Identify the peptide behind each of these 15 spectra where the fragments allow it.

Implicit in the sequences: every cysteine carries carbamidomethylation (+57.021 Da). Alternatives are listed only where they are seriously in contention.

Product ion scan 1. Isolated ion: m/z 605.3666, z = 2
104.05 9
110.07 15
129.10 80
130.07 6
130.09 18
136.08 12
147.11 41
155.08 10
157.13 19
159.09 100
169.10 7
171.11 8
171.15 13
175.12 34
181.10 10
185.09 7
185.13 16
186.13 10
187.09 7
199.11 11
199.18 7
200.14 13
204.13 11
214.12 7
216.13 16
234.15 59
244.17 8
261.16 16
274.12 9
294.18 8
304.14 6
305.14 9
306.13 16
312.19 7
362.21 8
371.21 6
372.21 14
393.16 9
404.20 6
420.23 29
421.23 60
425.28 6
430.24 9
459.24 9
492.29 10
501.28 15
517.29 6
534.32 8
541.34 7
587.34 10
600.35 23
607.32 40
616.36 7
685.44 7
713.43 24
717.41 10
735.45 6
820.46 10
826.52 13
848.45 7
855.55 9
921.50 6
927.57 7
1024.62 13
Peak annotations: y1 175.12; y4 430.24; y5 501.28; y6 600.35; y7 713.43; y8 826.52; y9 927.57; y10 1024.62; b2 186.13; b2-NH3 169.10
Peptide matches:
- GKPTILVATPGR: very high

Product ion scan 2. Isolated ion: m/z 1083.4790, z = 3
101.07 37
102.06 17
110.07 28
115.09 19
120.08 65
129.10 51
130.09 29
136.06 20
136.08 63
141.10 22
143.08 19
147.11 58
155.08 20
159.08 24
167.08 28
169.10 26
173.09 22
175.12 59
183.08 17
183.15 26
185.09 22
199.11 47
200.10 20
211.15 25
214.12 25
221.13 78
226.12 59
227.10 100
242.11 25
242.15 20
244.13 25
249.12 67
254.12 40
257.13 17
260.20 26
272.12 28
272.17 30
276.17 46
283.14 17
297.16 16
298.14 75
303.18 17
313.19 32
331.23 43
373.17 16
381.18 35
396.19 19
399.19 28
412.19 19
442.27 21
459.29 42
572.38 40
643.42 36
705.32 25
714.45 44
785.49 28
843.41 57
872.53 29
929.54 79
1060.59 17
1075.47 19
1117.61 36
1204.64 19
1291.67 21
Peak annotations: y1 147.11; y2 260.20; y3 331.23; y4 459.29; y5 572.38; y6 643.42; y7 714.45; y8 785.49; y9 872.53; y10 929.54; y11 1060.59; y12 1117.61; y13 1204.64; y14 1291.67; b2 249.12; b3 412.19; y1-H2O 129.10; y1-NH3 130.09; y4-NH3 442.27; a2 221.13; int AAA 214.12; int PSS-H2O 254.12; int PSS 272.12; int PEA 298.14; int ALQ 313.19; int TPEA 399.19; immonium Q 101.07; immonium E 102.06; immonium F 120.08; immonium Y 136.08
Peptide matches:
- TFYSSSAFS[Phospho]PSSETPEATSSGMGSAAALQALK: low
- TFYSSSAFSPSSET[Phospho]PEATSSGMGSAAALQALK: very low
- TFYSSS[Phospho]AFSPSSETPEATSSGMGSAAALQALK: very low
- TFYSS[Phospho]SAFSPSSETPEATSSGMGSAAALQALK: very low
The doubt is over which residue is modified.

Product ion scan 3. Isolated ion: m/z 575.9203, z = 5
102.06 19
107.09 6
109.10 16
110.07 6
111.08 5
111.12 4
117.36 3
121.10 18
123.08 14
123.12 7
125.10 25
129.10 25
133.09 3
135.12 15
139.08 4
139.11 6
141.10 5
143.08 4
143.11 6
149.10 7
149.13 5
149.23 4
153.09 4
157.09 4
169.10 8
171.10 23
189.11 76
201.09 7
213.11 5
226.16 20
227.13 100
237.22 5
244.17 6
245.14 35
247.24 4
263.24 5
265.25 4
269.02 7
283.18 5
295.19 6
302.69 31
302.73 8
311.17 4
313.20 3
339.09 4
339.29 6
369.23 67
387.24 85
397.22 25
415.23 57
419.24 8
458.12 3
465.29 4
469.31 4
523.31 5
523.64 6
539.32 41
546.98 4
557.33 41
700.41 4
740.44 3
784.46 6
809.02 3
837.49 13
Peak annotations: y2 244.17; y4 469.31; y7 740.44; y8 837.49; y8^2 419.24; b15^2 700.41; b17^2 784.46; b17^3 523.31; b18^3 546.98; y1-H2O 129.10; y2-H2O 226.16; b3-H2O 311.17; immonium E 102.06; b17^3 13C 523.64
Peptide matches:
- KAEAPKPAAPKPAAAPAAAAEEPAEAPKPK: low

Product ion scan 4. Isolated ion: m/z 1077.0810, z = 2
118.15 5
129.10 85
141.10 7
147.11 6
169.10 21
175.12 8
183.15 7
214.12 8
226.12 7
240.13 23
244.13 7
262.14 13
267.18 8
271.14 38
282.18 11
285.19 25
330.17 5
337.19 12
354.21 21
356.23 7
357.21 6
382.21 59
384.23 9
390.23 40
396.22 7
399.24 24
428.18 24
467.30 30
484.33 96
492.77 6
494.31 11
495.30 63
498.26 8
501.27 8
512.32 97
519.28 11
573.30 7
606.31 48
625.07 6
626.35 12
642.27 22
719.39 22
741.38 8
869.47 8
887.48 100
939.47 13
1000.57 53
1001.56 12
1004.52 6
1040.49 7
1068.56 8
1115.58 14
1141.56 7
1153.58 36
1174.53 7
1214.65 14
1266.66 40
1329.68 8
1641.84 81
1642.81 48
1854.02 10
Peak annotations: y1 147.11; y2 262.14; y3 390.23; y4 519.28; y5 606.31; y6 719.39; y8 887.48; y9 1000.57; y10 1115.58; y11 1214.65; y12 1329.68; y15 1641.84; b3 285.19; b4 399.24; b5 512.32; b9 939.47; b11 1153.58; b12 1266.66; y1-H2O 129.10; y2-H2O 244.13; y4-H2O 501.27; y8-H2O 869.47; y19-NH3^2 1004.52; b2-NH3 169.10; b3-H2O 267.18; b4-NH3 382.21; b5-H2O 494.31; b5-NH3 495.30; a5 484.33; prec-NH3^2 1068.56; int VN 214.12; int GVN 271.14; int LPA 282.18; int LSE 330.17; int PNTD 428.18; int PALSEK 626.35; int PNTDVD 642.27
Peptide matches:
- KGVNLPNTDVDLPALSEKDK: very high

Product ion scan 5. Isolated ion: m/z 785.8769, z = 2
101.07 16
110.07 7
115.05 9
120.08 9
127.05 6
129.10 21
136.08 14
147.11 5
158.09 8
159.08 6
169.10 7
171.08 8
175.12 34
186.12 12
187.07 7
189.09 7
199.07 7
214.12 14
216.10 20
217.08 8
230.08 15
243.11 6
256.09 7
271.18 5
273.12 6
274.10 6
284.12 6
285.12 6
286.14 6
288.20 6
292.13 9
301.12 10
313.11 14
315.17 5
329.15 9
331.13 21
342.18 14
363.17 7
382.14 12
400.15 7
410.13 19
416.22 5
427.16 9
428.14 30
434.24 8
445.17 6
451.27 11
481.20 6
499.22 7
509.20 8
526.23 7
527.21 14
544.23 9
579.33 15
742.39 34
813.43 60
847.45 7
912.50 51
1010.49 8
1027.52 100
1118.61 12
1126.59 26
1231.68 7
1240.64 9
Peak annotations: y1 175.12; y2 288.20; y3 451.27; y4 579.33; y5 742.39; y6 813.43; y7 912.50; y8 1027.52; y9 1126.59; y10 1240.64; b2 115.05; b3 230.08; b4 331.13; b5 445.17; b6 544.23; y1-NH3 158.09; y2-NH3 271.18; y3-NH3 434.24; y8-NH3 1010.49; b4-H2O 313.11; b5-H2O 427.16; b5-NH3 428.14; b6-H2O 526.23; b6-NH3 527.21; int NV-CO 186.12; int DT-CO 189.09; int DT-H2O 199.07; int NV 214.12; int TN 216.10; int DT 217.08; int GDT-H2O 256.09; int GDT 274.10; int DVA 286.14; int YQ 292.13; int TNV 315.17; int NVD 329.15; int AYQ 363.17; immonium Q 101.07; immonium Y 136.08
Peptide matches:
- GGDTNVDVAYQYLR: very high

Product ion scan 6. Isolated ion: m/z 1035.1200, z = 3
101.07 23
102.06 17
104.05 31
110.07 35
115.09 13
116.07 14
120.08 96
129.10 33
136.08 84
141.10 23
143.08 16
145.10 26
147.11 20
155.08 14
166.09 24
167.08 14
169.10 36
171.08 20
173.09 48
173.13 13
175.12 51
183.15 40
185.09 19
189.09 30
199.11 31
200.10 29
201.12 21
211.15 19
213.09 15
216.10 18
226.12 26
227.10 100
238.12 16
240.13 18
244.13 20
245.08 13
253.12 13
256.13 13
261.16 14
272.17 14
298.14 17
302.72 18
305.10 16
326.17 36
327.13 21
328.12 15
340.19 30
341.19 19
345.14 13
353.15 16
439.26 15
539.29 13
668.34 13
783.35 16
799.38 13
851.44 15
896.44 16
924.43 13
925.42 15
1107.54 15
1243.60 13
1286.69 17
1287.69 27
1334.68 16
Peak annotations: y1 147.11; y5 539.29; y6 668.34; y7 783.35; y8 896.44; y12 1334.68; y1-H2O 129.10; y2-NH3^2 116.07; immonium E 102.06; immonium F 120.08; immonium Y 136.08
Peptide matches:
- NDTTNTFCGTTEY[Phospho]LAPEVLLDEAGYTK: very low
- NDTTNT[Phospho]FCGTTEYLAPEVLLDEAGYTK: very low
- NDTT[Phospho]NTFCGTTEYLAPEVLLDEAGYTK: very low
- NDT[Phospho]TNTFCGTTEYLAPEVLLDEAGYTK: very low
The doubt is over which residue is modified.

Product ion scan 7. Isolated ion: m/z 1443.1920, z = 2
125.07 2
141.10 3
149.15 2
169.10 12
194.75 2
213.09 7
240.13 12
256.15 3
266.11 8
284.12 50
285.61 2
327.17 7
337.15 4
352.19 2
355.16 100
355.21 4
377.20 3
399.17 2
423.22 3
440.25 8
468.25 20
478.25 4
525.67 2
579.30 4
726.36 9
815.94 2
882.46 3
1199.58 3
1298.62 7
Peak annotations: y3 377.20; y4 478.25; y5 579.30; y6 726.36; y8 882.46; y11 1199.58; b2 213.09; b3 284.12; b4 355.16; b5 468.25; b3-H2O 266.11; b4-H2O 337.15; a4 327.17; a5 440.25; int PA-CO 141.10; int PA 169.10; int PAA 240.13
Peptide matches:
- DPAAIPWSETGADYIVESTGVFTTTEK: high

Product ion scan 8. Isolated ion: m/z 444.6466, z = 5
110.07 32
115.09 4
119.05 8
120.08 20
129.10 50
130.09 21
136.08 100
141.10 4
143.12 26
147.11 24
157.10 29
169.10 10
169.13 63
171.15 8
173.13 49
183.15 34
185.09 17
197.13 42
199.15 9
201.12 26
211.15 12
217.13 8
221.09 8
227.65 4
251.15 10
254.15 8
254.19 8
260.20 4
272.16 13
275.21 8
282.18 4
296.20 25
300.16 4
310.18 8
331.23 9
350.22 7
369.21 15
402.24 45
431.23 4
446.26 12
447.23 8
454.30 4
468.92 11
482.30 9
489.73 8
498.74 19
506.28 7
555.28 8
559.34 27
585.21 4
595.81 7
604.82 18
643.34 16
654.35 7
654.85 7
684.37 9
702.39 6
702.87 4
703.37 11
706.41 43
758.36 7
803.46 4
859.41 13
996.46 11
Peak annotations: y1 147.11; y2 275.21; y4 506.28; y5 643.34; y6 758.36; y7 859.41; y8 996.46; y8^2 498.74; y9^2 555.28; y10^2 604.82; y11^2 654.35; y12^2 702.87; y12^3 468.92; b2 201.12; b3 272.16; b4 369.21; b5 482.30; b7 702.39; y1-H2O 129.10; y1-NH3 130.09; y8-H2O^2 489.73; y10-H2O^2 595.81; b3-H2O 254.15; b7-H2O 684.37; a2 173.13; a5 454.30; int AP-CO 141.10; int AP 169.10; int PV-CO 169.13; int VV-CO 171.15; int PI-CO 183.15; int PV 197.13; int VV 199.15; int PI 211.15; int YG 221.09; int LH 251.15; int IAP 282.18; int PVV 296.20; int VLH 350.22; int PIYG 431.23; immonium H 110.07; immonium Y 136.08; y11^2 13C 654.85
Peptide matches:
- SIAPIYGIPVVLHTDHCAKK: very high

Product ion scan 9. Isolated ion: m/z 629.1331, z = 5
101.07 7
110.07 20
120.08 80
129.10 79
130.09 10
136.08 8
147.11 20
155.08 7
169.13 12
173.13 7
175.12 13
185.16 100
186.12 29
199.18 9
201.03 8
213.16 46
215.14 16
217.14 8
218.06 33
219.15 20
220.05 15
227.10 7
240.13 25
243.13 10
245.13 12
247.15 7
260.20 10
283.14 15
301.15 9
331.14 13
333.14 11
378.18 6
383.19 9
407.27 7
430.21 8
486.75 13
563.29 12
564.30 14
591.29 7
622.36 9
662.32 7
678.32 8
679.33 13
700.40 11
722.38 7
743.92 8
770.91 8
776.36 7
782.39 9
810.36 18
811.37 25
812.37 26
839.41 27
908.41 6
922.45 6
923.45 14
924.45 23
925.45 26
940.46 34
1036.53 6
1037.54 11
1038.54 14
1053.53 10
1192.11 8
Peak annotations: y1 147.11; y2 260.20; y3 407.27; y5 622.36; y6 782.39; y7 839.41; y8 940.46; y9 1053.53; y22^2 1192.11; b2 213.16; y1-H2O 129.10; y1-NH3 130.09; y8-H2O 922.45; a2 185.16; int DGK 301.15; int PGID 383.19; int PGIDAH 591.29; immonium H 110.07; immonium F 120.08
Peptide matches:
- VIVFDGKPGIDAHANKPESLLTGCNTFLK: high

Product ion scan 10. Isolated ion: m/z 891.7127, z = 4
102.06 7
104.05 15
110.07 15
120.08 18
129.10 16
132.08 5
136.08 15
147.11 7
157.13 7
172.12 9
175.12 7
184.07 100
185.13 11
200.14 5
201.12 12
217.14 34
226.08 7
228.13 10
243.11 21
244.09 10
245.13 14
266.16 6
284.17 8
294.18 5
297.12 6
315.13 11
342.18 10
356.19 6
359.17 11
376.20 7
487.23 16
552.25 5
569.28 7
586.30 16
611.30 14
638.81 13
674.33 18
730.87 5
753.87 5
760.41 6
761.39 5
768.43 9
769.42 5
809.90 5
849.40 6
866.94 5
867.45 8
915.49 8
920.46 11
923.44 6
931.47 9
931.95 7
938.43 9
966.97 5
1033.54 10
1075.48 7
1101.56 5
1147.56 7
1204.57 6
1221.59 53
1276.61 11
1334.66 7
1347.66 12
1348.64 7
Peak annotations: y1 147.11; y2 284.17; y6 760.41; y10 1221.59; y10^2 611.30; y11 1334.66; b2 245.13; b3 359.17; b4 487.23; b5 586.30; b16^2 866.94; b17^2 931.47; b18^2 966.97; y1-H2O 129.10; y2-H2O 266.16; y10-NH3 1204.57; b5-NH3 569.28; a2 217.14; int NEA-H2O 297.12; int NEA 315.13; int NQV 342.18; int LNQ 356.19; immonium E 102.06; immonium M 104.05; immonium H 110.07; immonium F 120.08; immonium Y 136.08
Peptide matches:
- MLNQVPDSILHDAALNEAIALLPSNYSFEIHK: high

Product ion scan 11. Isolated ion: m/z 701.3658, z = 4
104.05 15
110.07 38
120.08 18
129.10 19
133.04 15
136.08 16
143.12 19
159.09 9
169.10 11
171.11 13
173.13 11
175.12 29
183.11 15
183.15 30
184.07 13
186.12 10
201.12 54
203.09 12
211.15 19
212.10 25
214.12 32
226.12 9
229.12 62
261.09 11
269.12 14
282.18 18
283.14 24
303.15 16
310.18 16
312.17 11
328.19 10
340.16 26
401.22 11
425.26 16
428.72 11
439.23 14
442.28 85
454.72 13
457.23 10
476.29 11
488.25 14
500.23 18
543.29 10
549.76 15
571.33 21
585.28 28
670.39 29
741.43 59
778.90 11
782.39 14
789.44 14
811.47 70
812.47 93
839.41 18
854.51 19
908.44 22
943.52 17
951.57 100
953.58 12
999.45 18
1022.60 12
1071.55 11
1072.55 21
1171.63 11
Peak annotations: y1 175.12; y4 442.28; y5 571.33; y6 670.39; y7 741.43; y8 854.51; y9 951.57; y9^2 476.29; y10 1022.60; b9 782.39; b10 839.41; b11 999.45; b11^2 500.23; b12^2 549.76; b13^2 585.28; y4-NH3 425.26; int GPN 269.12; int API 282.18; int PNA 283.14; int GPNA 340.16; immonium M 104.05; immonium C(cam) 133.04
Peptide matches:
- GNARPTGGAGCVAMLVGPNAPIAVEPGLR: high

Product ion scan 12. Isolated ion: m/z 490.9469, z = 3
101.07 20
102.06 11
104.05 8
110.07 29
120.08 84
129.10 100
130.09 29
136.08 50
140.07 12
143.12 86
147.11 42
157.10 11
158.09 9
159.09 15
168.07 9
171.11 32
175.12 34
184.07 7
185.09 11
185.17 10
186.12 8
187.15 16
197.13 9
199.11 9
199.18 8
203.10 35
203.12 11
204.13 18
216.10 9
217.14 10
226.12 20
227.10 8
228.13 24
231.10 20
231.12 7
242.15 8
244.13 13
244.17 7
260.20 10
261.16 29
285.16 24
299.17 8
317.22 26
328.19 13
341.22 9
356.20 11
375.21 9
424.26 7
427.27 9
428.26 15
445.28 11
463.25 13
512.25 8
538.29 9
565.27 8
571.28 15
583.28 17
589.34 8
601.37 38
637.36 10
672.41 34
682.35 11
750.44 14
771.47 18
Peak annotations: y1 147.11; y2 204.13; y3 317.22; y4 445.28; y6 601.37; y7 672.41; y8 771.47; b2 171.11; b3 228.13; y1-H2O 129.10; y1-NH3 130.09; y2-H2O 186.12; y4-NH3 428.26; b7-H2O 512.25; b8-H2O 583.28; b9-H2O 682.35; a2 143.12; int SGA 216.10; int AAV 242.15; int GVQ 285.16; int QLG 299.17; int VQL 341.22; immonium Q 101.07
Peptide matches:
- GLGSSGAAVVAGVQLGK: very high

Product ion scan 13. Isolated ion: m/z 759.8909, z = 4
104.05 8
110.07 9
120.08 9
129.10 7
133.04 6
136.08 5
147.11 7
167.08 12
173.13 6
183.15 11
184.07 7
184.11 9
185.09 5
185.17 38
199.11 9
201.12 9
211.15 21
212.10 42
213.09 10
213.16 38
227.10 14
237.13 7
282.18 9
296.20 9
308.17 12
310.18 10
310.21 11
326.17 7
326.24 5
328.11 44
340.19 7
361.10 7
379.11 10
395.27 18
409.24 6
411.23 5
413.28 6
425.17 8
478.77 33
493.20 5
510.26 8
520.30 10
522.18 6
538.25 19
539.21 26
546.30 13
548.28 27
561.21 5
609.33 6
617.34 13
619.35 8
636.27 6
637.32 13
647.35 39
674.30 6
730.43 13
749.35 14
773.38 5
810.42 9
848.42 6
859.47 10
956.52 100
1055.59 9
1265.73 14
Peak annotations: y1 147.11; y2 310.18; y3 409.24; y4 546.30; y5 617.34; y6 730.43; y7 859.47; y8 956.52; y8^2 478.77; y9 1055.59; y11 1265.73; b2 213.16; b3 326.24; b4 413.28; y1-H2O 129.10; b4-H2O 395.27; a2 185.17; int LS-CO 173.13; int PL-CO 183.15; int PN-CO 184.11; int DP-CO 185.09; int PE-CO 199.11; int LS 201.12; int PL 211.15; int PN 212.10; int DP 213.09; int PE 227.10; int HV 237.13; int AHV 308.17; int PLV 310.21; int DPL 326.17; int PDD 328.11; int PEI 340.19; int CSM-H2O 361.10; int CSM 379.11; int PEIA 411.23; int PDDP 425.17; int PDDPL 538.25; int PNPDD 539.21; int PEIAH 548.28; int PNPDDP 636.27; int PDDPLV 637.32; int PEIAHV 647.35; immonium M 104.05; immonium H 110.07; immonium C(cam) 133.04; immonium Y 136.08
Peptide matches:
- VLLSICSMLTDPNPDDPLVPEIAHVYK: very high

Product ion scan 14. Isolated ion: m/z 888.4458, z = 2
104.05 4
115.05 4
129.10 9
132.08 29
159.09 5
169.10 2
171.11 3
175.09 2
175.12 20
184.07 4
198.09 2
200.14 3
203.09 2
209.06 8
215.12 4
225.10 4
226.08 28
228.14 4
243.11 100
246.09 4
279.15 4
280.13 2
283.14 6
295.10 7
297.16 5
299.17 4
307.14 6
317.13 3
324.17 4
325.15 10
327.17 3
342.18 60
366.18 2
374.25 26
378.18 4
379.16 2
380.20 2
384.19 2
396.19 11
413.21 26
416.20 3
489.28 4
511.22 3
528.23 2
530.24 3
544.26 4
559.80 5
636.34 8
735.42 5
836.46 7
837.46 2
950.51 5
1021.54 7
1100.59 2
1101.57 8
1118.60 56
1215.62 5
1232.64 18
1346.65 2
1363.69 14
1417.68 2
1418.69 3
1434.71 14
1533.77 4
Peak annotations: y1 175.12; y3 374.25; y4 489.28; y5 636.34; y6 735.42; y7 836.46; y8 950.51; y9 1021.54; y10 1118.60; y10^2 559.80; y11 1232.64; y12 1363.69; y13 1434.71; y14 1533.77; b2 243.11; b3 342.18; b4 413.21; b5 544.26; y10-H2O 1100.59; y10-NH3 1101.57; y11-NH3 1215.62; y12-NH3 1346.65; y13-NH3 1417.68; b2-H2O 225.10; b2-NH3 226.08; b3-H2O 324.17; b3-NH3 325.15; b4-NH3 396.19; a2 215.12; int PA 169.10; int VA 171.11; int AM-CO 175.09; int AK 200.14; int AM 203.09; int QV 228.14; int MN 246.09; int NPA 283.14; int QVA 299.17; int AMN 317.13; int PANT 384.19; int VAMN 416.20; immonium M 104.05
Peptide matches:
- NQVAMNPANTVFDAKR: very high

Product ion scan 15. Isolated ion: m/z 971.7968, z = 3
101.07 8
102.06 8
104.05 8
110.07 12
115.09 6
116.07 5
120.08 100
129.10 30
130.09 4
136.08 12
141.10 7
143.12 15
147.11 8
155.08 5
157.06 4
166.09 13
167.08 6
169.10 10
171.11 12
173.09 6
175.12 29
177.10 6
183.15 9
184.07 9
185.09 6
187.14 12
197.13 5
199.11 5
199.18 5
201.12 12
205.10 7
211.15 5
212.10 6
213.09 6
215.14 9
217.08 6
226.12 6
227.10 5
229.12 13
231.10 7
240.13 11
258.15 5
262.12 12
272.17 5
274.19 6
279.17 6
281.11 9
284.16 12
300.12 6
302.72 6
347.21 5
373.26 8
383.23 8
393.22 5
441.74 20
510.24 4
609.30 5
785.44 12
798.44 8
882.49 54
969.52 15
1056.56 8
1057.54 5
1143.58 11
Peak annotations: y1 175.12; y2 274.19; y3 373.26; y6 785.44; y6^2 393.22; y7 882.49; y7^2 441.74; y8 969.52; y9 1056.56; y10 1143.58; b2 215.14; b2-H2O 197.13; b3-H3PO4 284.16; b4-H3PO4 383.23; b8-H3PO4 798.44; a2 187.14; int PPWE 510.24; int PPWEV 609.30; immonium E 102.06
Peptide matches:
- TLS[Phospho]VTSNLLLDSSETESSSPPWEVVR: very low
- TLSVTS[Phospho]NLLLDSSETESSSPPWEVVR: very low
- TLSVT[Phospho]SNLLLDSSETESSSPPWEVVR: very low
- TLSVTSNLLLDSSET[Phospho]ESSSPPWEVVR: very low
The doubt is over which residue is modified.

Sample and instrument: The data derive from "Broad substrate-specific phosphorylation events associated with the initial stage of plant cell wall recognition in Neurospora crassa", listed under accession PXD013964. This one is from Neurospora crassa. Peptides were produced with trypsin as the protease. Measurements were performed with Q Exactive as the instrument.